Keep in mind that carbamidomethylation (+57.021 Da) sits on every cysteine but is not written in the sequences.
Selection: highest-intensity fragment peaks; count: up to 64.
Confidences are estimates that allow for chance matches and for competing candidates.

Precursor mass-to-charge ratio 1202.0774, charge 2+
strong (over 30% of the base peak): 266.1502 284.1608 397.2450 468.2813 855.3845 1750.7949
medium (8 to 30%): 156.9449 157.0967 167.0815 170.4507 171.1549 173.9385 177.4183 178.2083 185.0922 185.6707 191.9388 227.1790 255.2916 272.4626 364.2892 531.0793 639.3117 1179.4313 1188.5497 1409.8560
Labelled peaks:
mz,ion
639.3117,y5
855.3845,y7
1188.5497,y10
1750.7949,y15
185.0922,b2
284.1608,b3
397.2450,b4
468.2813,b5
167.0815,b2-H2O
266.1502,b3-H2O
157.0967,a2
Rank 1: [Delta:H(2)C(2)]-ASVIAGQPSSYQSFVTDTNNYK, 0.40
Neutral mass: 2402.140 Da

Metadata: The origin of the sample is Flavobacterium johnsoniae UW101. Sample conditions: strain: UW101; extract: SDS-PAGE gel bands, trypsin digest. Protease for the digest: trypsin. Instrument of acquisition: Orbitrap Fusion Lumos.